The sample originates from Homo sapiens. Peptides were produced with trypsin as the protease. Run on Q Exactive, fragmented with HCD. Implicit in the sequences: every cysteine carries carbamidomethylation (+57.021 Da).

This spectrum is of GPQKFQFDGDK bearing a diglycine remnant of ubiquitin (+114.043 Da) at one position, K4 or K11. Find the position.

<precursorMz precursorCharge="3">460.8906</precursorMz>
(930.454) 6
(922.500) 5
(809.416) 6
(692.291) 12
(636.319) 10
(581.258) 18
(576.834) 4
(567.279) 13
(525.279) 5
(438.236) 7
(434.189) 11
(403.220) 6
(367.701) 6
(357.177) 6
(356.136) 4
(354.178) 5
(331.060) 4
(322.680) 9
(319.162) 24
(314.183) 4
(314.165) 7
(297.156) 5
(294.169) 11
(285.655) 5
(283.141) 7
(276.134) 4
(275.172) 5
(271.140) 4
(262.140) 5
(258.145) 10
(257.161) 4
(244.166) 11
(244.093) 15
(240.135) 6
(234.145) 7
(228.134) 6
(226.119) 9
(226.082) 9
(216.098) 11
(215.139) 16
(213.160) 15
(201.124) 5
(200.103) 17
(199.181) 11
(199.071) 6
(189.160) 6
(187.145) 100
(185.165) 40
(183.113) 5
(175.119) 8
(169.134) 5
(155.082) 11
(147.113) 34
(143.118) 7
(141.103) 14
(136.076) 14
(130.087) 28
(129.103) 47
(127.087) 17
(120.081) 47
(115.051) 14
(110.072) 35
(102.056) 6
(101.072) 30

A fit to y1 at 147.113, y3 at 319.162 and y5 at 581.258 is obtained with K4 and not with K11. The residue carrying it is K4: GPQK[GG]FQFDGDK.

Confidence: 99%
Peaks accounted for: 147.11 (y1), 262.14 (y2), 319.16 (y3), 434.19 (y4), 581.26 (y5), 155.08 (b2), 283.14 (b3), 525.28 (b4), 129.10 (y1-H2O), 130.09 (y1-NH3), 692.29 (y6-NH3), 930.45 (b7-NH3), 127.09 (a2), 101.07 (imm. Q), 120.08 (imm. F)